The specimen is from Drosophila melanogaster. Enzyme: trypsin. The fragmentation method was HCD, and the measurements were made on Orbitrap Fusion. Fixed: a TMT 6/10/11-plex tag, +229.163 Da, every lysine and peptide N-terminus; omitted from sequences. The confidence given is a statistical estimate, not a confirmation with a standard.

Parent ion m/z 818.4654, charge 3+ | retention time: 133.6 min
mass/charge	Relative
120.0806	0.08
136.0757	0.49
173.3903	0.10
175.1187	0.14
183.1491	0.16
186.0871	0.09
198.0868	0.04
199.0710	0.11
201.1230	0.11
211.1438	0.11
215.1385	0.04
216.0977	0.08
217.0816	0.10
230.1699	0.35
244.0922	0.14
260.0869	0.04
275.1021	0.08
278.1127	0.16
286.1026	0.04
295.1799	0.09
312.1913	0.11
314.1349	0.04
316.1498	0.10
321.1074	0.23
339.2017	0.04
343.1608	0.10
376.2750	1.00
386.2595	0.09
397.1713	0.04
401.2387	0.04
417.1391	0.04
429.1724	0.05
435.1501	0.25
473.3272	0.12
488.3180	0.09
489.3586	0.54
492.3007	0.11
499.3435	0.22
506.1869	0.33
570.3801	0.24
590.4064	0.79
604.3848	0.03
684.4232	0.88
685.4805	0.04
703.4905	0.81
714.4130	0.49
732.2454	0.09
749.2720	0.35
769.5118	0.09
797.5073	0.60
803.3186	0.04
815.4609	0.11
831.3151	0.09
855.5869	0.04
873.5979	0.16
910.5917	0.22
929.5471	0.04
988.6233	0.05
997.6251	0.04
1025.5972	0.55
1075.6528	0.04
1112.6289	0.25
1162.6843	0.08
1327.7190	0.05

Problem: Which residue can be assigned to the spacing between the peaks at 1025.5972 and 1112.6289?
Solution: Spacing 87.0317 -> serine (S), residue mass 87.0320.

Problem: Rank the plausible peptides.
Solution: GVLANLISESQSPLTPESIIR (0.99)

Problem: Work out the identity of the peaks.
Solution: 684.4232 b5 | 797.5073 b6 | 1025.5972 y9 | 714.4130 y6 | 230.1699 cleaved tag | 1112.6289 y10 | 570.3801 b4 | 499.3435 b3 | 910.5917 b7 | 175.1187 y1 | 312.1913 internal PLT | 815.4609 y7 | 386.2595 b2 | 488.3180 y4 | 769.5118 a6 | 1327.7190 y12 | 997.6251 b8 | 314.1349 internal PES

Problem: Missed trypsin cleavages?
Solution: None were missed.